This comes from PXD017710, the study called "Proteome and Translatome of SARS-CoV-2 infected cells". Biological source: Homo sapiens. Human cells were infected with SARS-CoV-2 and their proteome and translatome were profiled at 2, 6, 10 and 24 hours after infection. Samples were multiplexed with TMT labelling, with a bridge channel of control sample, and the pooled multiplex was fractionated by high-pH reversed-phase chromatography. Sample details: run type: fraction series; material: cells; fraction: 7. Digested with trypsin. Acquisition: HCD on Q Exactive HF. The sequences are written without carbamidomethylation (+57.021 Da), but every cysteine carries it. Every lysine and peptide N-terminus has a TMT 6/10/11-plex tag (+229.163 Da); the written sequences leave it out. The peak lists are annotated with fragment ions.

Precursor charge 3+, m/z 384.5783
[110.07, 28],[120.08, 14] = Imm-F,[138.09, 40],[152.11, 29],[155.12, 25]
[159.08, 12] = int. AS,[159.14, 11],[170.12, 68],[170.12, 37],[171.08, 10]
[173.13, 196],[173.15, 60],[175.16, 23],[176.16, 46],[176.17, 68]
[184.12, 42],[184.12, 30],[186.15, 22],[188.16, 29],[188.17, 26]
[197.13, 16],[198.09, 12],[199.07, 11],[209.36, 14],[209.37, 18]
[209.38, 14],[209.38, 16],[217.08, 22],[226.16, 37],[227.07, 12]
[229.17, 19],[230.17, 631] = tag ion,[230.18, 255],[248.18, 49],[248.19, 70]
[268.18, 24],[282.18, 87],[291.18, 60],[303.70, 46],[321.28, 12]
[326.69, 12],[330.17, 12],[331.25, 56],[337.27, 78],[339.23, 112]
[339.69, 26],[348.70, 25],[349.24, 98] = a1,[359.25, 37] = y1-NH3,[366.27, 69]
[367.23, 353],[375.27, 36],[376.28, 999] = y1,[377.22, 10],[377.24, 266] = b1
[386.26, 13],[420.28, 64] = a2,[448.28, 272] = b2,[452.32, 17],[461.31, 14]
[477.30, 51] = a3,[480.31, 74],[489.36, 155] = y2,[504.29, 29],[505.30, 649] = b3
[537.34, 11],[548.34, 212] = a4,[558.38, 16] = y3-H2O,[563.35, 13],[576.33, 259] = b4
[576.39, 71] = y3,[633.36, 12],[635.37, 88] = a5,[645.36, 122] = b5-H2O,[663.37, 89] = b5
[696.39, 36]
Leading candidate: FAGASIK
Posterior probability: 0.99
Lower-ranked matches: none close
Mass error: +1.3 ppm
Matched intensity: 61%
Bond coverage: 6 of 6
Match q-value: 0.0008
Order not shown by the fragments: none